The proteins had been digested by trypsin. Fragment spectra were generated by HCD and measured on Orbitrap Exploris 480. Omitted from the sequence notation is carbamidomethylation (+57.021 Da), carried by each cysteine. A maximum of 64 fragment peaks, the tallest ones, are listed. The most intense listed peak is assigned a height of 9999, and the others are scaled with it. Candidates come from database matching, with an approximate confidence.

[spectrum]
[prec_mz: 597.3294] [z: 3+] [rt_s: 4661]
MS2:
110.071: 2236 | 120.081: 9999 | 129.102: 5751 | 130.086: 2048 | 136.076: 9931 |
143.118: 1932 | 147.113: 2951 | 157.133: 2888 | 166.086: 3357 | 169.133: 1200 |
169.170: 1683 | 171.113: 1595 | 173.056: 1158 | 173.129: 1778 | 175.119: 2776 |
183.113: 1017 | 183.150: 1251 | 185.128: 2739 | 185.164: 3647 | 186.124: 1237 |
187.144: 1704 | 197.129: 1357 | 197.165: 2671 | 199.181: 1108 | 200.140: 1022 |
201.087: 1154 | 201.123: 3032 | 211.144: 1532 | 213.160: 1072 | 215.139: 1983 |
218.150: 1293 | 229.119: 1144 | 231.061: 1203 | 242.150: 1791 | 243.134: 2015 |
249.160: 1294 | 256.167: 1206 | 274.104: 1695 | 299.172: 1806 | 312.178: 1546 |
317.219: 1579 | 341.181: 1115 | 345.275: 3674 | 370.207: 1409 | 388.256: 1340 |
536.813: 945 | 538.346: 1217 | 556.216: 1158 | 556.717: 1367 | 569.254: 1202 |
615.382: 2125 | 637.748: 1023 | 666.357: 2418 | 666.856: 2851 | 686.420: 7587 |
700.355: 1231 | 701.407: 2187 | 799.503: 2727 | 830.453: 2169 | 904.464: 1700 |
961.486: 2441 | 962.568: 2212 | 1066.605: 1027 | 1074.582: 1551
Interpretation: GDTLEALQYLANLAVAK (confidence 99%)
Monoisotopic mass: 1788.9622 Da
Mass error: +2.3 ppm
Intensity explained: 38%
Cleavages seen: 11 of 16
Observed mass: 1788.966 Da
Residues the ladder does not order: G1-D2, L4-L7, N12-L13
Peaks accounted for: y1-H2O (129.102), y1-NH3 (130.086), Imm-Y (136.076), y1 (147.113), b2 (173.056), y2-H2O (200.140), y2-NH3 (201.123), y2 (218.150), int AVA (242.150), b3 (274.104), int LAN (299.172), y3 (317.219), int ANLA (370.207), y4 (388.256), b6-H2O (569.254), y6 (615.382), y7 (686.420), b7 (700.355), y8 (799.503), y9 (962.568)